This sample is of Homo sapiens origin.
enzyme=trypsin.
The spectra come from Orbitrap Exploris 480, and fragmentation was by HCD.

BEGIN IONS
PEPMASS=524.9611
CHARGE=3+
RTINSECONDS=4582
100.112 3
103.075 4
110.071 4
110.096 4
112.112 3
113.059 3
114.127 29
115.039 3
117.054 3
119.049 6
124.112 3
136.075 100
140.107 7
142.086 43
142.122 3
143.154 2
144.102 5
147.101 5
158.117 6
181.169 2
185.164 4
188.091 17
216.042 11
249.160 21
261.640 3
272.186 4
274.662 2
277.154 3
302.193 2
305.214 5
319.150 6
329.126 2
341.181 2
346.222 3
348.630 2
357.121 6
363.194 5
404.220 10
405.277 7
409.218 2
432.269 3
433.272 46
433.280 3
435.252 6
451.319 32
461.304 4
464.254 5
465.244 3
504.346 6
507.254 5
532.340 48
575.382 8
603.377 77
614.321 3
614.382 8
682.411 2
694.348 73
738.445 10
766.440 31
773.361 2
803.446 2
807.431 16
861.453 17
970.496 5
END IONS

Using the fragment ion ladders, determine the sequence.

The precursor has m/z 524.9611 and charge 3+, which gives a neutral mass of 1571.861 Da.

y series read C-terminus first; origin at water plus a proton (19.018):
y1 451.319: +432.301 = K(+304.21)
y2 694.348: +243.029 = Y(+79.97)
y3 807.431: +113.083 = L/I
y4 970.496: +163.065 = Y
End of the y ladder to MH+: 602.37 = a gap of unknown composition

b ladder (N-terminus first), start = proton (1.007):
b1 433.272: +432.265 = Q with the terminal +304.21
b2 532.340: +99.068 = V
b3 603.377: +71.037 = A
b4 766.440: +163.063 = Y
From the last b ion to the whole peptide (MH+, less water): 788.42 = a gap of unknown composition

matched_peptide = [TMTpro]-QVAYIY[Phospho]K[TMTpro]; calculated_mass = 1571.861 Da. Caveat: nothing in these steps tells L from I.

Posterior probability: 99%
What each peak is: 136.075 [immonium Y], 216.042 [immonium Y(ph)], 249.160 [internal YI-CO], 277.154 [internal YI], 305.214 [whole tag], 329.126 [internal IY[Phospho]-CO], 357.121 [internal IY[Phospho]], 404.220 [y3(2+)], 405.277 [a1], 433.272 [b1], 451.319 [y1], 504.346 [a2], 532.340 [b2], 575.382 [a3], 603.377 [b3], 694.348 [y2], 738.445 [a4], 766.440 [b4], 807.431 [y3], 970.496 [y4]